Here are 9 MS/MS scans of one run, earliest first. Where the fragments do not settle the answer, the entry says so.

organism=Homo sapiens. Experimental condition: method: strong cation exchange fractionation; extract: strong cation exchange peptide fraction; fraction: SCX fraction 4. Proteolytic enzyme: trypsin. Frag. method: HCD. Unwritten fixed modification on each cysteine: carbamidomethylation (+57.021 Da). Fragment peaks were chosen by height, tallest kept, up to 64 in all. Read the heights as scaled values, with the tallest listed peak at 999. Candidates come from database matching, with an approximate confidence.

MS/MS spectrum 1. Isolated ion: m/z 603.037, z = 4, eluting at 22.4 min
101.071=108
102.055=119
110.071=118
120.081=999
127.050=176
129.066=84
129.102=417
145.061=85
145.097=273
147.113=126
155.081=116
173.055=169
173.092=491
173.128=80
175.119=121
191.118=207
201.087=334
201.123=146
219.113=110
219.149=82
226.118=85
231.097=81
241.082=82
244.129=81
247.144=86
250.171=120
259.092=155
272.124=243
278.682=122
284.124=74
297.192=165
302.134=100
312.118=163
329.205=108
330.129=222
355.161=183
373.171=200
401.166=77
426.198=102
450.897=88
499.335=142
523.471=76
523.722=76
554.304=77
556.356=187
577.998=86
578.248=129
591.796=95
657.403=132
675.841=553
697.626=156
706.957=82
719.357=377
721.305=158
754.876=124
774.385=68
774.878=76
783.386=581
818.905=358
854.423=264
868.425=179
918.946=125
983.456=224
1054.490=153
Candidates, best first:
#1 GDVTAEEAAGASPAKAN(deam)GQENGHVK [99%]
Neutral mass: 2408.119 Da
Assignments:
101.071=108 <Imm-Q>
102.055=119 <Imm-E>
110.071=118 <Imm-H>
120.081=999 <?>
127.050=176 <?>
129.066=84 <int. AG>
129.102=417 <y1-H2O>
145.061=85 <a2>
145.097=273 <int. TA-CO>
147.113=126 <y1>
155.081=116 <int. TA-H2O>
173.055=169 <b2>
173.092=491 <int. TA>
173.128=80 <int. VT-CO>
175.119=121 <?>
191.118=207 <?>
201.087=334 <int. AE>
201.123=146 <int. VT>
219.113=110 <?>
219.149=82 <?>
226.118=85 <?>
231.097=81 <int. EE-CO>
241.082=82 <int. EE-H2O>
244.129=81 <a3>
247.144=86 <?>
250.171=120 <?>
259.092=155 <int. EE>
272.124=243 <b3>
278.682=122 <?>
284.124=74 <int. TAE-H2O>
297.192=165 <int. PAK>
302.134=100 <int. TAE>
312.118=163 <int. AEE-H2O>
329.205=108 <?>
330.129=222 <int. AEE>
355.161=183 <b4-H2O>
373.171=200 <b4>
401.166=77 <int. AEEA>
426.198=102 <b5-H2O>
450.897=88 <y13+++>
499.335=142 <?>
523.471=76 <?>
523.722=76 <?>
554.304=77 <y5>
556.356=187 <?>
577.998=86 <?>
578.248=129 <?>
591.796=95 <y11++>
657.403=132 <?>
675.841=553 <y13++>
697.626=156 <?>
706.957=82 <?>
719.357=377 <y14++>
721.305=158 <?>
754.876=124 <y15++>
774.385=68 <y16-H2O++>
774.878=76 <y16-NH3++>
783.386=581 <y16++>
818.905=358 <y17++>
854.423=264 <y18++>
868.425=179 <y8>
918.946=125 <y19++>
983.456=224 <y9>
1054.490=153 <y10>

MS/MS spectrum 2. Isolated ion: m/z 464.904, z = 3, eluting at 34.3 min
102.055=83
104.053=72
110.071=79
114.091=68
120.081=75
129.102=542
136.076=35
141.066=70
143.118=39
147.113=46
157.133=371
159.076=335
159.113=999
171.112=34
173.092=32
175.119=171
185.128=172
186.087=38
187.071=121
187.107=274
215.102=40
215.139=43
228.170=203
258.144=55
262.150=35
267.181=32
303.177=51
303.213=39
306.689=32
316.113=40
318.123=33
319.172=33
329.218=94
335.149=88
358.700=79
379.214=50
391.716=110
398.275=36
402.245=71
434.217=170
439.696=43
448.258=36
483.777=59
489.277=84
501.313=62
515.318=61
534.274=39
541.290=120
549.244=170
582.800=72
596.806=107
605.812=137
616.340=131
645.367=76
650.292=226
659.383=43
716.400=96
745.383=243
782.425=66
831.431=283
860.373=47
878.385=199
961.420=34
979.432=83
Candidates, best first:
#1 SVVKTPMTDVCR [99%]
Neutral mass: 1391.690 Da
Assignments:
102.055=83 <?>
104.053=72 <Imm-M>
110.071=79 <?>
114.091=68 <?>
120.081=75 <?>
129.102=542 <?>
136.076=35 <?>
141.066=70 <?>
143.118=39 <?>
147.113=46 <?>
157.133=371 <?>
159.076=335 <?>
159.113=999 <a2>
171.112=34 <?>
173.092=32 <?>
175.119=171 <y1>
185.128=172 <?>
186.087=38 <?>
187.071=121 <?>
187.107=274 <b2>
215.102=40 <?>
215.139=43 <?>
228.170=203 <?>
258.144=55 <?>
262.150=35 <?>
267.181=32 <?>
303.177=51 <?>
303.213=39 <?>
306.689=32 <b6++>
316.113=40 <?>
318.123=33 <y2-NH3>
319.172=33 <?>
329.218=94 <int. VKT>
335.149=88 <y2>
358.700=79 <?>
379.214=50 <?>
391.716=110 <?>
398.275=36 <?>
402.245=71 <?>
434.217=170 <y3>
439.696=43 <y7++>
448.258=36 <?>
483.777=59 <?>
489.277=84 <?>
501.313=62 <?>
515.318=61 <b5>
534.274=39 <?>
541.290=120 <?>
549.244=170 <y4>
582.800=72 <?>
596.806=107 <?>
605.812=137 <?>
616.340=131 <?>
645.367=76 <?>
650.292=226 <y5>
659.383=43 <?>
716.400=96 <?>
745.383=243 <?>
782.425=66 <?>
831.431=283 <?>
860.373=47 <y7-H2O>
878.385=199 <y7>
961.420=34 <y8-H2O>
979.432=83 <y8>

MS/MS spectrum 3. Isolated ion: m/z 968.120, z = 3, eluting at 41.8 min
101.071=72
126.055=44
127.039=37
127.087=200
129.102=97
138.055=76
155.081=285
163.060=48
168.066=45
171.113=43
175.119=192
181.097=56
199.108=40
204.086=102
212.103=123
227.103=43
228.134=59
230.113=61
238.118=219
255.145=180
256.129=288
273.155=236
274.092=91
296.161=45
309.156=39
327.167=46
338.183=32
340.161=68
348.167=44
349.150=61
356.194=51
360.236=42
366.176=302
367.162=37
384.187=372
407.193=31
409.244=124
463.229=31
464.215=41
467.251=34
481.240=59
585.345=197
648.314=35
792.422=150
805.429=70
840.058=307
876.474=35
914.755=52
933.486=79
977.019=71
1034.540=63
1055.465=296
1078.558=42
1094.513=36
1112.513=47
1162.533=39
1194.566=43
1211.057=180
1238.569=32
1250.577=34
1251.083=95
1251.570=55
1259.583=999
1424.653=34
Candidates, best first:
#1 GPTQPPTLPAGSGSNDETCTGAGYPQGKR as its M+1 isotope [90%]
Neutral mass: 2901.338 Da (M+1 peak)
Assignments:
101.071=72 <Imm-Q>
126.055=44 <?>
127.039=37 <?>
127.087=200 <a2>
129.102=97 <?>
138.055=76 <?>
155.081=285 <b2>
163.060=48 <?>
168.066=45 <?>
171.113=43 <int. PT-CO>
175.119=192 <y1>
181.097=56 <int. PT-H2O>
199.108=40 <int. PT>
204.086=102 <?>
212.103=123 <int. TQ-H2O>
227.103=43 <?>
228.134=59 <a3>
230.113=61 <int. TQ>
238.118=219 <b3-H2O>
255.145=180 <?>
256.129=288 <b3>
273.155=236 <?>
274.092=91 <?>
296.161=45 <int. PPT>
309.156=39 <int. PTQ-H2O>
327.167=46 <int. PTQ>
338.183=32 <?>
340.161=68 <?>
348.167=44 <?>
349.150=61 <int. GAGY>
356.194=51 <a4>
360.236=42 <y3>
366.176=302 <b4-H2O>
367.162=37 <b4-NH3>
384.187=372 <b4>
407.193=31 <?>
409.244=124 <int. PPTL>
463.229=31 <b5-H2O>
464.215=41 <b5-NH3>
467.251=34 <y9++>
481.240=59 <b5>
585.345=197 <y5>
648.314=35 <y12++>
792.422=150 <b8>
805.429=70 <y7>
840.058=307 <?>
876.474=35 <y8>
914.755=52 <?>
933.486=79 <y9>
977.019=71 <?>
1034.540=63 <y10>
1055.465=296 <y21++>
1078.558=42 <?>
1094.513=36 <?>
1112.513=47 <?>
1162.533=39 <y23++>
1194.566=43 <y11>
1211.057=180 <y24++>
1238.569=32 <?>
1250.577=34 <y25-H2O++>
1251.083=95 <y25-H2O++ iso1>
1251.570=55 <?>
1259.583=999 <y25++>
1424.653=34 <y13>

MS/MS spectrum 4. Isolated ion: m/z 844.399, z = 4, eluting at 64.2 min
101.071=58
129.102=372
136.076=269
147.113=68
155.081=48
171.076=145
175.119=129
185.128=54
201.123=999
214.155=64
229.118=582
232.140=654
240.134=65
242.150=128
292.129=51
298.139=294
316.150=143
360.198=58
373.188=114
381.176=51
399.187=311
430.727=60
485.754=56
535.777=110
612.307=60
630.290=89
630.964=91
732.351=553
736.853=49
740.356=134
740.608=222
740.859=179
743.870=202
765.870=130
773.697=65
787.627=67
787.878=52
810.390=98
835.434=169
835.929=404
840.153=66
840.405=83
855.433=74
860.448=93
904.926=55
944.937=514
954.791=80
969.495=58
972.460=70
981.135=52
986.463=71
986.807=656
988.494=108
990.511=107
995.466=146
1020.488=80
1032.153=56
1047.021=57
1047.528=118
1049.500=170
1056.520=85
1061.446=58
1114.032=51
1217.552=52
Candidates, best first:
#1 DLSTPGLEKDSGGKTPGDFSYAYQKPEETTR [90%]
Neutral mass: 3373.567 Da
Assignments:
101.071=58 <Imm-Q>
129.102=372 <?>
136.076=269 <Imm-Y>
147.113=68 <?>
155.081=48 <int. PG>
171.076=145 <?>
175.119=129 <y1>
185.128=54 <?>
201.123=999 <a2>
214.155=64 <?>
229.118=582 <b2>
232.140=654 <?>
240.134=65 <?>
242.150=128 <?>
292.129=51 <int. YQ>
298.139=294 <b3-H2O>
316.150=143 <b3>
360.198=58 <?>
373.188=114 <?>
381.176=51 <?>
399.187=311 <b4-H2O>
430.727=60 <y7++>
485.754=56 <y8-H2O++>
535.777=110 <?>
612.307=60 <?>
630.290=89 <y16+++>
630.964=91 <?>
732.351=553 <y6>
736.853=49 <y12++>
740.356=134 <?>
740.608=222 <?>
740.859=179 <?>
743.870=202 <b15++>
765.870=130 <?>
773.697=65 <y21+++>
787.627=67 <?>
787.878=52 <?>
810.390=98 <y13++>
835.434=169 <?>
835.929=404 <?>
840.153=66 <precursor-NH3++++>
840.405=83 <precursor-NH3++++ iso1>
855.433=74 <?>
860.448=93 <y7>
904.926=55 <?>
944.937=514 <y16++>
954.791=80 <?>
969.495=58 <?>
972.460=70 <?>
981.135=52 <?>
986.463=71 <b20-H2O++>
986.807=656 <y27+++>
988.494=108 <?>
990.511=107 <?>
995.466=146 <b20++>
1020.488=80 <y28+++>
1032.153=56 <?>
1047.021=57 <?>
1047.528=118 <?>
1049.500=170 <y29+++>
1056.520=85 <b10>
1061.446=58 <?>
1114.032=51 <?>
1217.552=52 <y22++>

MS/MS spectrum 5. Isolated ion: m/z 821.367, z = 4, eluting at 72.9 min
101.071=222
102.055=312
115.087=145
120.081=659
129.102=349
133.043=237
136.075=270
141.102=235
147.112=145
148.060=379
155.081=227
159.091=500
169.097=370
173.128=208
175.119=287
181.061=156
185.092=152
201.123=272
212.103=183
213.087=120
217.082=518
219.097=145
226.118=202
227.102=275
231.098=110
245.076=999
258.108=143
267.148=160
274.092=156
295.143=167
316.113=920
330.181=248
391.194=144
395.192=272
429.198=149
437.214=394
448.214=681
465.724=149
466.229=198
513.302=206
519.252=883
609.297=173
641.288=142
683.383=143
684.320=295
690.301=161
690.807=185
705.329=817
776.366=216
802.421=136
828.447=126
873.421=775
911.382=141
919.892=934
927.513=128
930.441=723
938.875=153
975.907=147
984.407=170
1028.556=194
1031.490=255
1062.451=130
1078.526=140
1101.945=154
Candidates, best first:
#1 DEALEDEDNKKDDGISFSNQTGPAWAGSER as its M+1 isotope [55%]
#2 DEALEDEDNKKDDGISFSN(deam)QTGPAWAGSER [15%]
#3 DEALEDEDN(deam)KKDDGISFSNQTGPAWAGSER [15%]
Neutral mass: 3281.439 Da (M+1 peak)
Assignments for the leading candidate:
101.071=222 <Imm-Q>
102.055=312 <Imm-E>
115.087=145 <?>
120.081=659 <Imm-F>
129.102=349 <?>
133.043=237 <?>
136.075=270 <?>
141.102=235 <int. PA-CO>
147.112=145 <?>
148.060=379 <?>
155.081=227 <int. GP>
159.091=500 <Imm-W>
169.097=370 <int. PA>
173.128=208 <int. IS-CO>
175.119=287 <y1>
181.061=156 <?>
185.092=152 <?>
201.123=272 <int. IS>
212.103=183 <?>
213.087=120 <?>
217.082=518 <a2>
219.097=145 <?>
226.118=202 <int. GPA>
227.102=275 <?>
231.098=110 <?>
245.076=999 <b2>
258.108=143 <?>
267.148=160 <?>
274.092=156 <?>
295.143=167 <?>
316.113=920 <b3>
330.181=248 <?>
391.194=144 <y3>
395.192=272 <?>
429.198=149 <b4>
437.214=394 <y8++>
448.214=681 <y4>
465.724=149 <y9++>
466.229=198 <y9++ iso1>
513.302=206 <?>
519.252=883 <y5>
609.297=173 <?>
641.288=142 <?>
683.383=143 <?>
684.320=295 <?>
690.301=161 <?>
690.807=185 <?>
705.329=817 <y6>
776.366=216 <y7>
802.421=136 <?>
828.447=126 <?>
873.421=775 <y8>
911.382=141 <?>
919.892=934 <?>
927.513=128 <?>
930.441=723 <y9>
938.875=153 <?>
975.907=147 <?>
984.407=170 <?>
1028.556=194 <?>
1031.490=255 <y10>
1062.451=130 <?>
1078.526=140 <?>
1101.945=154 <?>

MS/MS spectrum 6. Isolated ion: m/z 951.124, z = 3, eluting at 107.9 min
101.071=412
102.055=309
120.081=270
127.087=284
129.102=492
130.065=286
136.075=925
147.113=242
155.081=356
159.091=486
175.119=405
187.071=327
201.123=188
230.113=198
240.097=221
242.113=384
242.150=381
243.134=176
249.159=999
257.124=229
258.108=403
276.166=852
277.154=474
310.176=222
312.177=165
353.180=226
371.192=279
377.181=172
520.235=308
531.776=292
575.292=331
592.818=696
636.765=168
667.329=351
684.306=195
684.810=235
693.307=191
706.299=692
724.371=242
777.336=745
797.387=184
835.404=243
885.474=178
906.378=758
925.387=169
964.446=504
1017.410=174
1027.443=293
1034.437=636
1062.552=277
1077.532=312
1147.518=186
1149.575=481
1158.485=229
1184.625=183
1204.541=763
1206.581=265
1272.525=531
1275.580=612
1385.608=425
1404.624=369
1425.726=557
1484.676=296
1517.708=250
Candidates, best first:
#1 EQVHQGGVELQQLEAGLQEAGEEDTR as its M+1 isotope [90%]
Neutral mass: 2850.350 Da (M+1 peak)
Assignments:
101.071=412 <Imm-Q>
102.055=309 <a1>
120.081=270 <?>
127.087=284 <?>
129.102=492 <?>
130.065=286 <?>
136.075=925 <?>
147.113=242 <?>
155.081=356 <?>
159.091=486 <?>
175.119=405 <y1>
187.071=327 <?>
201.123=188 <?>
230.113=198 <a2>
240.097=221 <b2-H2O>
242.113=384 <?>
242.150=381 <int. AGL>
243.134=176 <?>
249.159=999 <?>
257.124=229 <?>
258.108=403 <b2>
276.166=852 <y2>
277.154=474 <?>
310.176=222 <?>
312.177=165 <?>
353.180=226 <int. ELQ-H2O>
371.192=279 <int. ELQ>
377.181=172 <?>
520.235=308 <y4>
531.776=292 <?>
575.292=331 <?>
592.818=696 <?>
636.765=168 <?>
667.329=351 <b12++>
684.306=195 <?>
684.810=235 <?>
693.307=191 <?>
706.299=692 <y6>
724.371=242 <?>
777.336=745 <y7>
797.387=184 <?>
835.404=243 <b8>
885.474=178 <?>
906.378=758 <y8>
925.387=169 <?>
964.446=504 <b9>
1017.410=174 <y9-NH3>
1027.443=293 <?>
1034.437=636 <y9>
1062.552=277 <?>
1077.532=312 <b10>
1147.518=186 <y10>
1149.575=481 <?>
1158.485=229 <?>
1184.625=183 <?>
1204.541=763 <y11>
1206.581=265 <?>
1272.525=531 <?>
1275.580=612 <y12>
1385.608=425 <?>
1404.624=369 <y13>
1425.726=557 <?>
1484.676=296 <?>
1517.708=250 <y14>

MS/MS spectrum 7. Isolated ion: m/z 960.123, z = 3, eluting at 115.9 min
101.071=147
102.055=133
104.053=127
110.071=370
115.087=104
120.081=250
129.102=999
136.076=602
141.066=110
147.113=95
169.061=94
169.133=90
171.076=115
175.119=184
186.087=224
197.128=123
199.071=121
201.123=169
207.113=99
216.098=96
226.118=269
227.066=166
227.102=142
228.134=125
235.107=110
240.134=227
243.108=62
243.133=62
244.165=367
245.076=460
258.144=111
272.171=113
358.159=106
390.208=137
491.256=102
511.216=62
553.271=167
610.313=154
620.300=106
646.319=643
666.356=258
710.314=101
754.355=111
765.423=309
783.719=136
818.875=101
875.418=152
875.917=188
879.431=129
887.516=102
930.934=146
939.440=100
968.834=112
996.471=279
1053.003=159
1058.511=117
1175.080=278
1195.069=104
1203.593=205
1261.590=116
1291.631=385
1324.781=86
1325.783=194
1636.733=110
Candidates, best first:
#1 EDLNGPFLNQLETDPSLDMKEQSTR as its M+1 isotope [90%]
Neutral mass: 2877.347 Da (M+1 peak)
Assignments:
101.071=147 <Imm-Q>
102.055=133 <a1>
104.053=127 <Imm-M>
110.071=370 <?>
115.087=104 <?>
120.081=250 <Imm-F>
129.102=999 <?>
136.076=602 <?>
141.066=110 <?>
147.113=95 <?>
169.061=94 <?>
169.133=90 <?>
171.076=115 <?>
175.119=184 <y1>
186.087=224 <?>
197.128=123 <?>
199.071=121 <?>
201.123=169 <?>
207.113=99 <?>
216.098=96 <?>
226.118=269 <?>
227.066=166 <b2-H2O>
227.102=142 <?>
228.134=125 <?>
235.107=110 <?>
240.134=227 <?>
243.108=62 <?>
243.133=62 <?>
244.165=367 <?>
245.076=460 <b2>
258.144=111 <?>
272.171=113 <?>
358.159=106 <b3>
390.208=137 <?>
491.256=102 <y4>
511.216=62 <b5-H2O>
553.271=167 <?>
610.313=154 <?>
620.300=106 <y5>
646.319=643 <y11++>
666.356=258 <?>
710.314=101 <?>
754.355=111 <y13++>
765.423=309 <?>
783.719=136 <?>
818.875=101 <y14++>
875.418=152 <y15++>
875.917=188 <y15++ iso1>
879.431=129 <y7>
887.516=102 <?>
930.934=146 <y16-NH3++>
939.440=100 <y16++>
968.834=112 <?>
996.471=279 <y17++>
1053.003=159 <y18++>
1058.511=117 <?>
1175.080=278 <y20++>
1195.069=104 <y21-NH3++>
1203.593=205 <y21++>
1261.590=116 <?>
1291.631=385 <y11>
1324.781=86 <?>
1325.783=194 <?>
1636.733=110 <y14>

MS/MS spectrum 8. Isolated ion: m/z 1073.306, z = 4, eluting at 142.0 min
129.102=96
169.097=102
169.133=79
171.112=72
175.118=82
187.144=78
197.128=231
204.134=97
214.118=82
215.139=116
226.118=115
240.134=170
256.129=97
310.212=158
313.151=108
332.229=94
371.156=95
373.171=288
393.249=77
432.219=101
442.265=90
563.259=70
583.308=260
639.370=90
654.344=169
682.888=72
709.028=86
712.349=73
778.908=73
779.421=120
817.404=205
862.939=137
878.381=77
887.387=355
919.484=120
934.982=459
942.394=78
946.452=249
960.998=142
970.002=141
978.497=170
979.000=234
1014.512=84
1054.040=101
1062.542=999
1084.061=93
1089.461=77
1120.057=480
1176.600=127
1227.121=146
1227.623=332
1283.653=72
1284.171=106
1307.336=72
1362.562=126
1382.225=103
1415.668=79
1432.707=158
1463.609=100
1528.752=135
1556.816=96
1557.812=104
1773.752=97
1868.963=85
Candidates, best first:
#1 IGSDPLAYEPKEDLPVITIDPASPQSPESVDLVNEELKGK [90%]
Neutral mass: 4289.195 Da
Assignments:
129.102=96 <y1-H2O>
169.097=102 <int. PA>
169.133=79 <int. PV-CO>
171.112=72 <b2>
175.118=82 <?>
187.144=78 <int. IT-CO>
197.128=231 <int. PV>
204.134=97 <y2>
214.118=82 <int. VN>
215.139=116 <int. IT>
226.118=115 <int. PQ>
240.134=170 <b3-H2O>
256.129=97 <int. PAS>
310.212=158 <int. LPV>
313.151=108 <int. SPQ>
332.229=94 <y3>
371.156=95 <int. DPAS>
373.171=288 <b4>
393.249=77 <?>
432.219=101 <?>
442.265=90 <?>
563.259=70 <?>
583.308=260 <b6>
639.370=90 <int. PVITID>
654.344=169 <b7>
682.888=72 <?>
709.028=86 <?>
712.349=73 <?>
778.908=73 <y14++>
779.421=120 <?>
817.404=205 <b8>
862.939=137 <b16++>
878.381=77 <?>
887.387=355 <?>
919.484=120 <b17++>
934.982=459 <y17++>
942.394=78 <?>
946.452=249 <b9>
960.998=142 <b18-H2O++>
970.002=141 <b18++>
978.497=170 <y18++>
979.000=234 <y18++ iso1>
1014.512=84 <?>
1054.040=101 <?>
1062.542=999 <y20++>
1084.061=93 <b20++>
1089.461=77 <?>
1120.057=480 <y21++>
1176.600=127 <y22++>
1227.121=146 <y23++>
1227.623=332 <y23++ iso1>
1283.653=72 <y24++>
1284.171=106 <?>
1307.336=72 <?>
1362.562=126 <?>
1382.225=103 <?>
1415.668=79 <b13>
1432.707=158 <?>
1463.609=100 <?>
1528.752=135 <b14>
1556.816=96 <y14>
1557.812=104 <y14 iso1>
1773.752=97 <?>
1868.963=85 <y17>

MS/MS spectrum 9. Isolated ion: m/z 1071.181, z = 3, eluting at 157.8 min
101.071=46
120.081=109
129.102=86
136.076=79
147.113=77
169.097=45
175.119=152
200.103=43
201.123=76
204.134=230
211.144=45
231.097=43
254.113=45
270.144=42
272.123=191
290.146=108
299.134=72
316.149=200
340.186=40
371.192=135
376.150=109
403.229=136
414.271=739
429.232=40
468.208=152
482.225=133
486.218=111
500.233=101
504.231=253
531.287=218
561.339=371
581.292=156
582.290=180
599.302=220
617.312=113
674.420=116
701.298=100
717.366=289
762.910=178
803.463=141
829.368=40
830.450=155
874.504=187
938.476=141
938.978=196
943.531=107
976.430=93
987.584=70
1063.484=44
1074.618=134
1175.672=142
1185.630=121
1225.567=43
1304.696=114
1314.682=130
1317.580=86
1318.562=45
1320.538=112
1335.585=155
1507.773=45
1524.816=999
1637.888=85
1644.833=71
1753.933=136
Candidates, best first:
#1 EADQKEQFSQGSPSNCLETSLAEIFPLGK as its M+1 isotope [90%]
Neutral mass: 3210.521 Da (M+1 peak)
Assignments:
101.071=46 <Imm-Q>
120.081=109 <Imm-F>
129.102=86 <y1-H2O>
136.076=79 <?>
147.113=77 <y1>
169.097=45 <?>
175.119=152 <?>
200.103=43 <?>
201.123=76 <?>
204.134=230 <y2>
211.144=45 <?>
231.097=43 <?>
254.113=45 <int. SPS-H2O>
270.144=42 <?>
272.123=191 <int. SPS>
290.146=108 <?>
299.134=72 <int. PSN>
316.149=200 <?>
340.186=40 <?>
371.192=135 <?>
376.150=109 <?>
403.229=136 <?>
414.271=739 <y4>
429.232=40 <?>
468.208=152 <?>
482.225=133 <?>
486.218=111 <?>
500.233=101 <?>
504.231=253 <?>
531.287=218 <?>
561.339=371 <y5>
581.292=156 <?>
582.290=180 <?>
599.302=220 <?>
617.312=113 <?>
674.420=116 <y6>
701.298=100 <?>
717.366=289 <?>
762.910=178 <?>
803.463=141 <y7>
829.368=40 <b7>
830.450=155 <?>
874.504=187 <y8>
938.476=141 <y17++>
938.978=196 <y17++ iso1>
943.531=107 <?>
976.430=93 <b8>
987.584=70 <y9>
1063.484=44 <?>
1074.618=134 <y10>
1175.672=142 <y11>
1185.630=121 <?>
1225.567=43 <?>
1304.696=114 <y12>
1314.682=130 <?>
1317.580=86 <b12-H2O>
1318.562=45 <b12-NH3>
1320.538=112 <?>
1335.585=155 <b12>
1507.773=45 <?>
1524.816=999 <?>
1637.888=85 <?>
1644.833=71 <?>
1753.933=136 <?>